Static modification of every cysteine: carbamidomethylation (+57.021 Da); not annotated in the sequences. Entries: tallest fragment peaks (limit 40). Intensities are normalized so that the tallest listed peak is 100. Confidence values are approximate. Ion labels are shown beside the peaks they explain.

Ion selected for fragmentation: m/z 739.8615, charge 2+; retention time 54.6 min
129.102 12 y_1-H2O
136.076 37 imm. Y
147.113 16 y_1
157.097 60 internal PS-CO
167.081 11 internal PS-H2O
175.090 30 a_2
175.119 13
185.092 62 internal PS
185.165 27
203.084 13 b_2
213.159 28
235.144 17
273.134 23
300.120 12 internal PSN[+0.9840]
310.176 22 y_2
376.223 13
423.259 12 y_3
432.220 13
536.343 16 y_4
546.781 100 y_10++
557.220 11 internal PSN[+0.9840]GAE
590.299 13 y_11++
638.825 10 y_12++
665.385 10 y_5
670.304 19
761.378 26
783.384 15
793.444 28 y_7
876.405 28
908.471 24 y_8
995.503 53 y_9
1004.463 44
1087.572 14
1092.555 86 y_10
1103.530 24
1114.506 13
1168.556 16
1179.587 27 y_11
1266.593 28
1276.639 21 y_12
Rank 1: MAPSPSN[+0.9840]GAELLYK
Estimated confidence: high, 99%
Modifications: deamidation on N7; Calculated mass: 1477.7123 Da; Protein match: Receptor expression-enhancing protein 5 (REEP5, Q00765); Measured neutral mass: 1477.708 Da; Order not fixed by the main ion series: M1-A2, G8-A9

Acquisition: In terms of species, the sample is from Homo sapiens. Conditions of this sample: clinical group: histologically normal; time: adult; material: retina; extract: basic reversed-phase peptide fractionation; method: basic reversed-phase fractionation, LTQ Orbitrap Elite; fraction: 06. The technique used to fragment the peptides was HCD.